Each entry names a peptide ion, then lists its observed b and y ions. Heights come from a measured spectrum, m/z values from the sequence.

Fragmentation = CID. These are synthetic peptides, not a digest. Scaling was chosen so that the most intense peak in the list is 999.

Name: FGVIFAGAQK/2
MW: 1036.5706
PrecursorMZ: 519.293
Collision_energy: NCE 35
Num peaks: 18
205.097 170 b2
275.171 20 y2
304.166 440 b3
346.208 30 y3
367.713 10 y7^2
403.230 260 y4
417.250 350 b4
445.758 10 y9^2
474.267 310 y5
564.318 140 b5
621.336 999 y6
635.355 180 b6
692.377 30 b7
734.420 859 y7
763.414 40 b8
833.488 140 y8
890.509 60 y9
891.472 110 b9

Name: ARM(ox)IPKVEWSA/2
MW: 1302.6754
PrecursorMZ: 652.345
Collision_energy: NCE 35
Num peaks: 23
228.146 50 b2
293.163 70 b5^2
357.210 30 b6^2
363.166 160 y3
375.181 90 b3
406.744 40 b7^2
471.266 140 b8^2
488.265 999 b4
492.209 110 y4
538.776 30 y9^2
564.305 669 b9^2
585.318 250 b5
591.277 80 y5
607.821 779 b10^2
616.826 260 y10^2
713.413 220 b6
719.372 30 y6
812.481 490 b7
816.425 340 y7
929.509 20 y8
941.524 470 b8
1076.544 30 y9
1127.603 180 b9

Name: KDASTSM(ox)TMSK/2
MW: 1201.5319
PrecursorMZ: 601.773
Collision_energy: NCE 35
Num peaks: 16
234.145 111 y2
244.129 166 b2
315.166 111 b3
466.233 166 y4
503.246 55 b5
528.720 111 b10^2
537.726 111 y10^2
590.278 389 b6
700.300 222 y6
737.313 111 b7
801.348 278 y7
888.380 333 y8
959.417 555 y9
969.402 166 b9
1056.434 222 b10
1074.444 999 y10

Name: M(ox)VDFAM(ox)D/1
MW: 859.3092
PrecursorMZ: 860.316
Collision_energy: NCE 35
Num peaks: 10
247.111 30 b2
281.080 130 y2
352.117 170 y3
362.138 190 b3
499.186 310 y4
509.206 400 b4
580.244 789 b5
614.213 420 y5
713.281 40 y6
727.279 999 b6

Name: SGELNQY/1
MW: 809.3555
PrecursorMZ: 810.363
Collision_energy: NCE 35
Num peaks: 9
274.103 40 b3
310.140 30 y2
387.187 120 b4
424.183 160 y3
501.230 260 b5
537.267 150 y4
629.289 999 b6
666.309 60 y5
723.331 10 y6

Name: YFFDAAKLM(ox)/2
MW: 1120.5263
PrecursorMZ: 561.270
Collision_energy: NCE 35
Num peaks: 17
166.053 20 y1
279.137 40 y2
311.139 420 b2
406.205 50 y7^2
407.232 150 y3
458.207 110 b3
478.269 300 y4
479.739 140 y8^2
549.307 200 y5
573.234 60 b4
644.271 100 b5
664.333 360 y6
715.309 80 b6
811.402 999 y7
843.404 30 b7
956.488 50 b8
958.470 30 y8

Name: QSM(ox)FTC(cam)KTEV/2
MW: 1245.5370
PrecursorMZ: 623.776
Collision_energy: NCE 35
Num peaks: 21
216.098 20 b2
247.129 30 y2
348.177 40 y3
363.133 30 b3
442.713 20 y7^2
450.191 20 b7^2
476.271 130 y4
500.715 70 b8^2
510.202 50 b4
516.230 60 y8^2
559.746 20 y9^2
565.236 999 b9^2
611.249 30 b5
636.302 160 y5
737.350 160 y6
771.280 50 b6
884.418 80 y7
899.375 40 b7
1000.423 50 b8
1031.454 40 y8
1129.465 20 b9

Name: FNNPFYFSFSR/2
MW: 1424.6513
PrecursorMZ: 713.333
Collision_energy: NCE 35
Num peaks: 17
262.151 300 y2
376.162 140 b3
409.219 80 y3
473.214 10 b4
477.229 10 y7^2
496.251 270 y4
525.756 100 y8^2
620.283 50 b5
639.799 40 y10^2
643.320 410 y5
783.346 110 b6
806.383 250 y6
930.414 80 b7
953.452 110 y7
1017.446 20 b8
1050.504 999 y8
1164.515 280 b9

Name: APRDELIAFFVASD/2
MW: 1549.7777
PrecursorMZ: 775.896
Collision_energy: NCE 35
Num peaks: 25
292.114 101 y3
325.198 25 b3
391.182 114 y4
433.740 25 b8^2
440.225 25 b4
507.274 126 b9^2
538.251 379 y5
569.268 38 b5
580.809 531 b10^2
630.343 999 b11^2
665.861 974 b12^2
682.352 266 b6
685.319 266 y6
691.851 38 y12^2
709.377 531 b13^2
740.378 51 y13^2
756.356 329 y7
795.436 607 b7
866.473 367 b8
869.440 51 y8
982.524 13 y9
1013.541 835 b9
1160.610 468 b10
1259.678 367 b11
1330.715 89 b12

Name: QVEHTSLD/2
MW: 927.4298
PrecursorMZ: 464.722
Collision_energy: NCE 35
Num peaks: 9
134.045 250 y1
247.129 500 y2
398.203 999 b7^2
435.209 250 y4
494.236 125 b4
572.267 125 y5
682.315 375 b6
701.310 375 y6
795.400 500 b7

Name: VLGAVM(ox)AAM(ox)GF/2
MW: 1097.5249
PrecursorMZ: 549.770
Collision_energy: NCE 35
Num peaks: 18
166.086 180 y1
213.160 50 b2
223.108 509 y2
270.181 50 b3
341.218 140 b4
370.143 460 y3
440.287 529 b5
441.180 440 y4
512.217 769 y5
587.322 789 b6
658.359 310 b7
659.253 929 y6
729.396 470 b8
758.321 160 y7
829.358 30 y8
876.432 999 b9
886.380 100 y9
933.453 470 b10

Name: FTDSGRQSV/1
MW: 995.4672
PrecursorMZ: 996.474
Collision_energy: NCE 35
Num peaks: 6
546.299 20 y5
633.331 999 y6
664.305 120 b6
748.358 60 y7
792.363 30 b7
879.396 40 b8